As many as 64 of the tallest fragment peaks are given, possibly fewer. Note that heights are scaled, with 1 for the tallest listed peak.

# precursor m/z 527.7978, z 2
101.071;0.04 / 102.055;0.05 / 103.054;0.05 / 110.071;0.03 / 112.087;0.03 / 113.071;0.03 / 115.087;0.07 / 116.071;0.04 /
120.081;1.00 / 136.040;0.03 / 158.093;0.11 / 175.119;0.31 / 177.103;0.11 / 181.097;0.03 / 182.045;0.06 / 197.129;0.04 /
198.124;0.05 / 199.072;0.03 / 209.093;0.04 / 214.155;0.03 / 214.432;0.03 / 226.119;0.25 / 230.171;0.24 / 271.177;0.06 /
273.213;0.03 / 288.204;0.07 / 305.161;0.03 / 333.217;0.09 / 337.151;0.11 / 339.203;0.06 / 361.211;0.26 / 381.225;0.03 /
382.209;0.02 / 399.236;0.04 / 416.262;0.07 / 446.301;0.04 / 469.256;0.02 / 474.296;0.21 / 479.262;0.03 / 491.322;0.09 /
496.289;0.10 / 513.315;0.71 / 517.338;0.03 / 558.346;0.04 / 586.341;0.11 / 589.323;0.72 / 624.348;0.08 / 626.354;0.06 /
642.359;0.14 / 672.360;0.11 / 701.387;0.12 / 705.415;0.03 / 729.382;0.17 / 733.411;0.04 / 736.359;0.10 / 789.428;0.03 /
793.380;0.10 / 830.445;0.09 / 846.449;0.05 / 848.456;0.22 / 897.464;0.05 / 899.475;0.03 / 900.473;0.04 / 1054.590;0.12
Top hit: [+229.1629]-GIGEFFR
Assignment confidence: medium
Labelled peaks: E immonium at 102.055; R-NH3 immonium at 112.087; F immonium at 120.081; y1-NH3 at 158.093; y1 at 175.119; cleaved tag at 230.171; y2-NH3 at 305.161; y3 at 469.256; a4 at 558.346; b4 at 586.341; a5 at 705.415; b5 at 733.411; precursor at 1054.590

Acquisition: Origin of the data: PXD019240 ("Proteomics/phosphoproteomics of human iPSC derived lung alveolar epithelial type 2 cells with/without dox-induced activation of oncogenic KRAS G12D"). Material from Homo sapiens was analysed. Sample details: strain: iPSC line with NKX2-1 GFP and SFTPC tdTomato reporters; material: iPSC-derived alveolar epithelial type 2 cells; genotype: doxycycline-inducible KRAS G12D in AAVS1; extract: whole proteome; tmt mix: doxycycline vs vehicle. The digesting enzyme was trypsin. Spectra from Q Exactive HF-X. Where isotope peaks gave a fragment's charge, it was converted to its singly charged m/z.